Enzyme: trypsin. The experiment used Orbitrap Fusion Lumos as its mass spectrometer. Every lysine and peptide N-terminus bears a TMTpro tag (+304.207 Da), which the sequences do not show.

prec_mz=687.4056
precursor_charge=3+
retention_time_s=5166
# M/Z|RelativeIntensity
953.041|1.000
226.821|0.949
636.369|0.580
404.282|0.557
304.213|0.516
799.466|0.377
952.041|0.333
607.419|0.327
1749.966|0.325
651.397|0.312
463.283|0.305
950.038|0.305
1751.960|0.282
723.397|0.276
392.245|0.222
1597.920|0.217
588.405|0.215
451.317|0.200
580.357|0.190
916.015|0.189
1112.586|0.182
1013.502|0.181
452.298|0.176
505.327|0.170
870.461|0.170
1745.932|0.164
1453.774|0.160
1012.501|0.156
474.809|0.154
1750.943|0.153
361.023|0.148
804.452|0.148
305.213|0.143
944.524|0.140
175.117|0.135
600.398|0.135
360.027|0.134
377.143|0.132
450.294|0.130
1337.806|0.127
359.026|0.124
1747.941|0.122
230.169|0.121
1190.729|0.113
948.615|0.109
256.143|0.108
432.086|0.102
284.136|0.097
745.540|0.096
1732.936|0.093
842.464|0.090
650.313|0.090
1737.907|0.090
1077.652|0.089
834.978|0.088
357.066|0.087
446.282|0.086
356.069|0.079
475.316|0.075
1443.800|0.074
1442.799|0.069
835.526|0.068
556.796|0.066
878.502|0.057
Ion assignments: 175.117 = y1 +R, 607.419 = y2 +K, 304.213 = y2^2+, 835.526 = y4 +LD, 948.615 = y5 +I, 474.809 = y5^2+, 1077.652 = y6 +E, 1190.729 = y7 +L, 1337.806 = y8 +F, 1597.920 = y10 +PY, 799.466 = y10^2+, 834.978 = y11^2+ +A, 392.245 = b1 +S, 463.283 = b2 +A, 723.397 = b4 +PY, 870.461 = b5 +F, 1112.586 = b7 +LE, 1453.774 = b10 +ILD, 842.464 = a5, 650.313 = internal PYFLE, 305.213 = tag ion
Assignment: SAPYFLEILDKR (99%)
Molecular formula: C84[13C]14H156N18[15N]4O25
Monoisotopic mass: 2059.1963 Da
Residues whose order the peaks leave open: P3-Y4, L9-D10